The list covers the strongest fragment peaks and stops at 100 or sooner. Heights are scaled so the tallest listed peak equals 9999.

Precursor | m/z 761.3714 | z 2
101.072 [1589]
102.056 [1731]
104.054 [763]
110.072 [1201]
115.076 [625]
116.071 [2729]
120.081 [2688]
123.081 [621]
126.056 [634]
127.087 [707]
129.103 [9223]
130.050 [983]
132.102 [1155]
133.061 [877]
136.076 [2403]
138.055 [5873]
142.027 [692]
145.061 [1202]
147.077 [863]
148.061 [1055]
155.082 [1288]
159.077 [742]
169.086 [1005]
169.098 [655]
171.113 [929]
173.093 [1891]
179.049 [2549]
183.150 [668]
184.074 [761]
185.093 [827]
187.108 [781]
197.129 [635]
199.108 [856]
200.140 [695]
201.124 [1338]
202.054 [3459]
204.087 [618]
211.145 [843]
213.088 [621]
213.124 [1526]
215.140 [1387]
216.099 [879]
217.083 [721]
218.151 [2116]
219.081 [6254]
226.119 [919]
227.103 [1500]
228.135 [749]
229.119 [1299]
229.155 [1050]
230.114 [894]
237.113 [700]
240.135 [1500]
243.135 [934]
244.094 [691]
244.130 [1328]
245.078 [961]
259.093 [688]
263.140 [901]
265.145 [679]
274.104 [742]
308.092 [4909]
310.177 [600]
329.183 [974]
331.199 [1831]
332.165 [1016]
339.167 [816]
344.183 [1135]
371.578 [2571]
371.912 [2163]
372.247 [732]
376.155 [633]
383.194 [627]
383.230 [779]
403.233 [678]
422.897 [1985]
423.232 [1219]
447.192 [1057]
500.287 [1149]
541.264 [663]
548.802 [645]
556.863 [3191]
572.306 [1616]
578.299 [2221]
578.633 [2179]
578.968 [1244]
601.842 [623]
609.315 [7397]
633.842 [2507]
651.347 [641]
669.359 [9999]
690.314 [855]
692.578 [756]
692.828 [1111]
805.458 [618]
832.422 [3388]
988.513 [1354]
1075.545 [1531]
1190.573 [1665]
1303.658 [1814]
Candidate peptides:
  AM[Oxidation]LDSGVYPPGSPSK | 99%
Chemical formula: C66H104N16O23S | Monoisotopic mass: 1520.7181 Da | Species: Mus musculus
Annotation: y7 669.36, y1-H2O 129.10, b2 219.08, y8 832.42, Y immonium 136.08, y3 331.20, y13 1303.66, y12 1190.57, y6 572.31, y11 1075.55, y10 988.51, int(SGV) 244.13, b2-CH4SO 155.08, b4 447.19, b3 332.17, int(SGV-H2O) 226.12, b7 690.31, int(PPGS) 339.17, M immonium 104.05, y7-H2O 651.35, int(M[Oxidation]LD) 376.16, b4-CH4SO 383.19

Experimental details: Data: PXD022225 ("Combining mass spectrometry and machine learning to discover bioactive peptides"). The specimen is from Mus musculus. Recorded for this sample: material: brain; strain: C57BL/KS; genotype: Lepr db/+; health: lean control; time: age 15 weeks. The analysis was done without digesting the sample with a protease. Method used for fragmentation: HCD.